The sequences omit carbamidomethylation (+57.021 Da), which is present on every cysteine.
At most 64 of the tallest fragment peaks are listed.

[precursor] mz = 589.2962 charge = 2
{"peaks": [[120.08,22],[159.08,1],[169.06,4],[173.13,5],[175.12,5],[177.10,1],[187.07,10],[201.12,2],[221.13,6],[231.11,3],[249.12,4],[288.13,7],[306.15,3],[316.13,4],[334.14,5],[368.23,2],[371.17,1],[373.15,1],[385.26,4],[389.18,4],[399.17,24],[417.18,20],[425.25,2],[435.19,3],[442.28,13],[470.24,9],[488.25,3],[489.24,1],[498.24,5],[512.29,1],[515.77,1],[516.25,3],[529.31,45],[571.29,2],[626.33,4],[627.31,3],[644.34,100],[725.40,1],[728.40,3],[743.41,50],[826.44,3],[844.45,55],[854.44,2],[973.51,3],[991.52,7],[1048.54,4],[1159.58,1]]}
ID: EGFTVDSGPLR
Estimated probability: 99%
Modified residues: none
Elemental formula: C51H80N14O18
Calculated monoisotopic mass: 1176.5775 Da
Explained intensity: 86%
Cleavages seen: 9 of 10
Observed mass: 1176.578 Da
Ion assignments: {"y1": 175.12, "y3": 385.26, "y4": 442.28, "y5": 529.31, "y6": 644.34, "y7": 743.41, "y8": 844.45, "y9": 991.52, "y10": 1048.54, "b2": 187.07, "b3": 334.14, "b4": 435.19, "y3-NH3": 368.23, "y4-NH3": 425.25, "y5-NH3": 512.29, "y6-H2O": 626.33, "y6-NH3": 627.31, "y7-H2O": 725.40, "y8-H2O": 826.44, "y9-H2O": 973.51, "y10-H2O++": 515.77, "b2-H2O": 169.06, "b3-H2O": 316.13, "b4-H2O": 417.18, "b5-H2O": 516.25, "a2": 159.08, "a3": 306.15, "int(TV-CO)": 173.13, "int(TV)": 201.12, "int(FT-CO)": 221.13, "int(FT-H2O)": 231.11, "int(FT)": 249.12, "immonium F": 120.08}

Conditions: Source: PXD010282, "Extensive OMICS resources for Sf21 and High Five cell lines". Organisms in this study: Spodoptera frugiperda and Trichoplusia ni. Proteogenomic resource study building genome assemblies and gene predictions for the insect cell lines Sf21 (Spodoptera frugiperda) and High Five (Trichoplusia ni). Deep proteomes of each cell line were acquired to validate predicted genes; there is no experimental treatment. Experimental condition: strain: High Five; material: cells; extract: tryptic peptides, high pH reversed-phase prefractionated; method: MaxQuant Andromeda peak list, HCD FTMS. The proteins underwent trypsin digestion. Multiply charged fragments may be listed at their singly charged m/z, since the data were charge-deconvoluted.